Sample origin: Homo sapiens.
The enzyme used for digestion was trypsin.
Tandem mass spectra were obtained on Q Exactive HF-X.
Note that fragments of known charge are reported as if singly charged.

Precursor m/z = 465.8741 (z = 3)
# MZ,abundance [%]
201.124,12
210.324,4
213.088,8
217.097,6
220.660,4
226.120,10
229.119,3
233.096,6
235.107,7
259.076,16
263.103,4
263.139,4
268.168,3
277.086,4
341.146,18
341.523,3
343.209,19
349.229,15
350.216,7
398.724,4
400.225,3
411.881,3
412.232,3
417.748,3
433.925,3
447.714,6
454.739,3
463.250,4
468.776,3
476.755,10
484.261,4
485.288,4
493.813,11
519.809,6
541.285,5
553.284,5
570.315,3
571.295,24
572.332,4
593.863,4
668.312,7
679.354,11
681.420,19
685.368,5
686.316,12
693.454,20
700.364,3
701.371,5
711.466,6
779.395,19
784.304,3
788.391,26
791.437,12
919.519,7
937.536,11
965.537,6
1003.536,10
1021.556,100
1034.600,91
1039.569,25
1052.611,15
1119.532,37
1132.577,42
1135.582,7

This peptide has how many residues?
Its length is 11 residues.

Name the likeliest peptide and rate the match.
EM[Oxidation]PQDLRS[Phospho]PAR (very high, 99%)

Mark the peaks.
1021.56 = y_9-H3PO4 | 1119.53 = y_9 | 779.40 = y_6 | 343.21 = y_3 | 681.42 = y_6-H3PO4 | 341.15 = int(PQD) | 259.08 = b_2-H2O | 213.09 = b_2-CH4SO | 447.71 = y_7++ | 277.09 = b_2 | 398.72 = y_7-H3PO4++ | 412.23 = y_4-H3PO4

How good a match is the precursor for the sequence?
The theoretical value, m/z 465.8744, yields a relative error of -0.6 ppm.

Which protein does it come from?
Small glutamine-rich tetratricopeptide repeat-containing protein alpha (SGTA, O43765), residues 70 to 80.

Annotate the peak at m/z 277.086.
Peak m/z 277.086 -> b_2: the first 2 residues (EM), charge 1+.

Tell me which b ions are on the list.
b2.